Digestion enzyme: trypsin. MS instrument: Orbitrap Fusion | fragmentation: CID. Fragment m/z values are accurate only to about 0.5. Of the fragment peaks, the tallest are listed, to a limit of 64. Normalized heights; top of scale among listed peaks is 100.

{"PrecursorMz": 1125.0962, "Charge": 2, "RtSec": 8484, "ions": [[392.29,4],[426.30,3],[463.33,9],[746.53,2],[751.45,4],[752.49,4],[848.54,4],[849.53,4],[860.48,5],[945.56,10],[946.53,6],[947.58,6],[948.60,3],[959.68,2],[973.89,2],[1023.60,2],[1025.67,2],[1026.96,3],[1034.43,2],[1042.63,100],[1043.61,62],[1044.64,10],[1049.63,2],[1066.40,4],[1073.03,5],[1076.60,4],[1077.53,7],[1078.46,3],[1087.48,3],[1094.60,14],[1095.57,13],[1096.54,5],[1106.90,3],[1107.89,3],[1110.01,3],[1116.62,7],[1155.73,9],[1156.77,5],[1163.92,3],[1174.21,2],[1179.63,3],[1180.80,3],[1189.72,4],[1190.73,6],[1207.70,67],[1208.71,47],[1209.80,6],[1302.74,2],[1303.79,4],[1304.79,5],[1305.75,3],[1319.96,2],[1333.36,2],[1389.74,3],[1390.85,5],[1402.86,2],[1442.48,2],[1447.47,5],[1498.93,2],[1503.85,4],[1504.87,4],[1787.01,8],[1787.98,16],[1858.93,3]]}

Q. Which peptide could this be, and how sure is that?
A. [TMTpro]-SAPWNSFLPPPPPMPGPR (near certain)

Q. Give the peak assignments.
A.
392.29  b1
426.30  y4
463.33  b2
746.53  b4
751.45  y7
848.54  y8
860.48  b5
945.56  y9
946.53  y9 isotope
947.58  b6
948.60  b6 isotope
1025.67  y10-NH3
1042.63  y10
1043.61  y10 isotope
1076.60  b7-H2O
1077.53  b7-NH3
1078.46  b7-NH3 isotope
1094.60  b7
1155.73  y11
1156.77  y11 isotope
1179.63  a8
1189.72  b8-H2O
1190.73  b8-NH3
1207.70  b8
1208.71  b8 isotope
1302.74  y12
1304.79  b9
1305.75  b9 isotope
1389.74  y13
1498.93  b11
1503.85  y14
1504.87  y14 isotope
1787.01  y16

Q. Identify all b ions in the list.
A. b1, b2, b4, b5, b6, b7, b8, b9 and b11.

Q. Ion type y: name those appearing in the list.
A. y4, y7, y8, y9, y10, y11, y12, y13, y14 and y16.

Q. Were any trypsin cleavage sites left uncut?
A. None.

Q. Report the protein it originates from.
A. Survival motor neuron protein (SMN1, Q16637), residues 187 to 204.